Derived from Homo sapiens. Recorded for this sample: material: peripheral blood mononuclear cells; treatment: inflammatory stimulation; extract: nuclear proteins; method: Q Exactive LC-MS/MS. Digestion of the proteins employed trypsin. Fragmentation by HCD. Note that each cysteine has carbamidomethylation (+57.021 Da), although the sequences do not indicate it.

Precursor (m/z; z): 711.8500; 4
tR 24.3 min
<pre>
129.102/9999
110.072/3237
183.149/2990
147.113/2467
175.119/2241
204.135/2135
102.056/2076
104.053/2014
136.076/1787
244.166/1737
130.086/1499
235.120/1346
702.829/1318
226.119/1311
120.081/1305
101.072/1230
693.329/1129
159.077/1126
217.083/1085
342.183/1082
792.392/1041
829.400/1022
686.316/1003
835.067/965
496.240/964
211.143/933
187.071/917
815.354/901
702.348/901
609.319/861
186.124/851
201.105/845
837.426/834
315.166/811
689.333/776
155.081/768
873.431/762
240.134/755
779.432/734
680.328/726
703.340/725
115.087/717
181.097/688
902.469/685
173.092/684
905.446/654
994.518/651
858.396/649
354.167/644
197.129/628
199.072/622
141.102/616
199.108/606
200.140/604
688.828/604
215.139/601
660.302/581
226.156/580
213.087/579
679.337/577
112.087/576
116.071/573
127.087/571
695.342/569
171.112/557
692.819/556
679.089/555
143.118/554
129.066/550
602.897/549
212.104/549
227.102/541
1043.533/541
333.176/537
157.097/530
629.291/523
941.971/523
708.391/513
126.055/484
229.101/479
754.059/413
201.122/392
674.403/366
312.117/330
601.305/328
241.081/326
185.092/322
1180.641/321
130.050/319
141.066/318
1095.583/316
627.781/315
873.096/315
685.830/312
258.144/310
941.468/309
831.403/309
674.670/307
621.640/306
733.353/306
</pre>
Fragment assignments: {"y1 +K": 147.11, "y2 +G": 204.14, "y3 +E": 333.18, "y4 +Y": 496.24, "y5 +I": 609.32, "y6 +V": 708.39, "y8 +GH": 902.47, "y15(2+)": 837.43, "y18(2+) +EKG": 994.52, "y23(3+)": 835.07, "y25(4+) +PI": 679.09, "b2 +MP": 229.10, "b3 +I": 342.18, "y1-H2O": 129.10, "y1-NH3": 130.09, "y2-H2O": 186.12, "y3-H2O": 315.17, "a2": 201.11, "immonium E": 102.06, "immonium M": 104.05, "immonium H": 110.07, "immonium R-NH3": 112.09, "immonium Y": 136.08, "y25(4+)+i": 679.34}
Likeliest peptide: MPIEDSSPEKGREEAASKGHVIYEGK 0.90
Mods: none; Formula: C121H194N34O43S; Theoretical neutral mass: 2843.3760 Da; Error: -1.8 ppm; Source protein: Nuclear receptor corepressor 1 (NCOR1, O75376); Protein positions: 1190-1215; Protein's organism: Homo sapiens; Measured neutral mass: 2843.371 Da